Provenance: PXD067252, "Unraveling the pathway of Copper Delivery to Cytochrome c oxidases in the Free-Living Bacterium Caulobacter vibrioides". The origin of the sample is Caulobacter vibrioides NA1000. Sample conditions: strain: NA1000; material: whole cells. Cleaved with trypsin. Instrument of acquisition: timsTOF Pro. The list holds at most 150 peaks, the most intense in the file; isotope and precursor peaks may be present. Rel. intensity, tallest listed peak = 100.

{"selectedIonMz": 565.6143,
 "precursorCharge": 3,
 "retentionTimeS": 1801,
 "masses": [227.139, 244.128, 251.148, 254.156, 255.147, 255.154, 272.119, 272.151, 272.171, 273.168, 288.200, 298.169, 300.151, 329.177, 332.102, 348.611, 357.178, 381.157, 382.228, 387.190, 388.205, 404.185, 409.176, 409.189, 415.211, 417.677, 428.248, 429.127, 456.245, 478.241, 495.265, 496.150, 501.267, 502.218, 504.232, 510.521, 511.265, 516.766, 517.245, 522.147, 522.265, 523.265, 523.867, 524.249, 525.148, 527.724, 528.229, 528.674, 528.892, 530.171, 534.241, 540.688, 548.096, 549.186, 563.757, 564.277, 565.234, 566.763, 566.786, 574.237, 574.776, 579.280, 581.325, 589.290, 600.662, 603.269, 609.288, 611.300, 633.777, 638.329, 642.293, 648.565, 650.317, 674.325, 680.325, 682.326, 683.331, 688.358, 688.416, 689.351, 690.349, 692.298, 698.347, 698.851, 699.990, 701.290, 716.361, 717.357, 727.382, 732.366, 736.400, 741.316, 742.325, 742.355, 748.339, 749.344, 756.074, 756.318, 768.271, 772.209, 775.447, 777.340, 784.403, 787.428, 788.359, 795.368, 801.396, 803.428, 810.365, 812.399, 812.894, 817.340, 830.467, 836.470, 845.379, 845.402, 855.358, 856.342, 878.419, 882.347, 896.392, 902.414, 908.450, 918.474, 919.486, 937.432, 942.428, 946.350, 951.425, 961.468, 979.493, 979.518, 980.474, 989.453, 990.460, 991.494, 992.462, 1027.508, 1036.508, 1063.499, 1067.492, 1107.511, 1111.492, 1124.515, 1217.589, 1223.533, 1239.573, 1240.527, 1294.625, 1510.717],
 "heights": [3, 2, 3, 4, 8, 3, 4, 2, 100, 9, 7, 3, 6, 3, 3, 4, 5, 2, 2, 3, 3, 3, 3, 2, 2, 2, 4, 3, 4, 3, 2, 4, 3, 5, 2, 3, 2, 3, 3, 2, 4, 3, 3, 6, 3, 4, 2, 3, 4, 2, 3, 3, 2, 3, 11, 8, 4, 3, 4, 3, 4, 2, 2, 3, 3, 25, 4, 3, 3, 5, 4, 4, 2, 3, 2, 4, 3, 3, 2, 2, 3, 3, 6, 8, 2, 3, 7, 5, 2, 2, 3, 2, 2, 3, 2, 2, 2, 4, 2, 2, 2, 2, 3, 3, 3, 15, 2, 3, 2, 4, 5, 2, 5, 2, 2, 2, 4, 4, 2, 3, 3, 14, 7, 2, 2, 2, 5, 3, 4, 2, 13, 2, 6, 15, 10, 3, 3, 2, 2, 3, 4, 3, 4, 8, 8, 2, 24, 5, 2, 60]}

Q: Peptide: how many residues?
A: 16 residues long.

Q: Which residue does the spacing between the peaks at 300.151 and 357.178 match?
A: With a residue mass of 57.021, glycine (G) matches the gap of 57.027.

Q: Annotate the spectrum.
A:
ion	m/z
y_2	272.17
y_3	387.19
y_4	502.22
y_5	603.27
y_6	716.36
y_7	845.40
y_8	902.41
y_9	989.45
y_10²⁺	563.76
y_11	1239.57
y_13²⁺	698.35
y_14	1510.72
y_15²⁺	812.40
b_3	300.15
b_4	357.18
b_5	456.25
b_10	979.49
y_2-NH3	255.15
y_11-H2O²⁺	611.30
y_13-H2O²⁺	689.35
b_8-H2O²⁺	388.21
b_10-H2O	961.47
a_5	428.25
internal LH	251.15
y_13²⁺ iso1	698.85
y_15²⁺ iso1	812.89
y_9 iso1	990.46

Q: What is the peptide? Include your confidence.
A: AIDGVLHSGEITDDPR
Match probability: 0.99

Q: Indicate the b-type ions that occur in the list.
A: b3, b4, b5 and b10.